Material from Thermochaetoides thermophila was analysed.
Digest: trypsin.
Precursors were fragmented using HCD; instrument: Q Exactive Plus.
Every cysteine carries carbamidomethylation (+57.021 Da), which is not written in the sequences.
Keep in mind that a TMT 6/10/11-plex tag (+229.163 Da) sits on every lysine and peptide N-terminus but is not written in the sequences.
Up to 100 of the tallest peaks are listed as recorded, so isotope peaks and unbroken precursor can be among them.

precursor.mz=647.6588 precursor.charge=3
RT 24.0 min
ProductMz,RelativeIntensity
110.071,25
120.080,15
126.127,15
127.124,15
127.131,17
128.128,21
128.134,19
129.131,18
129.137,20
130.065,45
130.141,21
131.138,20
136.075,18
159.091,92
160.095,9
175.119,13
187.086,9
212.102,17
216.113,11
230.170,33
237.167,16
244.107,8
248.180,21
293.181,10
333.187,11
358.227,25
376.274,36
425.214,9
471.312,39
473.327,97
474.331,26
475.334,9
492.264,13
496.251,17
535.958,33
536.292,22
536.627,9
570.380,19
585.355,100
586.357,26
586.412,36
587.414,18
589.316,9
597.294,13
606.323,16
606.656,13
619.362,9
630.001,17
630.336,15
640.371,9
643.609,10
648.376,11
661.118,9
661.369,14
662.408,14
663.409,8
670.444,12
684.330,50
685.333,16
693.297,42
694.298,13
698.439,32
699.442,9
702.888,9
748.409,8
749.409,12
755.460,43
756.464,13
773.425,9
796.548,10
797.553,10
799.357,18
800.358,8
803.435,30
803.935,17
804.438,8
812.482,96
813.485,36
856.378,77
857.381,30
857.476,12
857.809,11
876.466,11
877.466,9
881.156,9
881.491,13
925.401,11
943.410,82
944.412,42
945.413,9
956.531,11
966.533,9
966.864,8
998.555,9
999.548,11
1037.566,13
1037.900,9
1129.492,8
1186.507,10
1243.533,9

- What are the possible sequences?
  QLNIGGWSGDSTYGTR
Conf.: very strong, 99%

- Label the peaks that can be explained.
  - 585.355: b(3)
- 812.482: b(6)
- 159.091: imm W
- 943.410: y(9)
- 856.378: y(8)
- 684.330: y(6)
- 755.460: b(5)
- 944.412: y(9) isotope
- 471.312: b(2)
- 813.485: b(6) isotope
- 230.170: intact tag
- 698.439: b(4)
- 857.381: y(8) isotope
- 586.357: b(3) isotope
- 358.227: b(1)
- 128.128: reporter
- 130.141: reporter
- 131.138: reporter
- 129.137: reporter
- 128.134: reporter
- 129.131: reporter
- 799.357: y(7)
- 136.075: imm Y
- 127.131: reporter
- 496.251: y(4)
- 685.333: y(6) isotope
- 126.127: reporter
- 127.124: reporter
- 175.119: y(1)
- 756.464: b(5) isotope
- 597.294: y(5)
- 670.444: a(4)
- 925.401: y(9)-H2O
- 216.113: int. GW-CO
- 333.187: y(3)
- 1186.507: y(11)
- 160.095: imm W isotope
- 945.413: y(9) 2nd isotope
- 1243.533: y(12)
- 998.555: b(7)
- 699.442: b(4) isotope
- 244.107: int. GW
- 800.358: y(7) isotope
- 1129.492: y(10)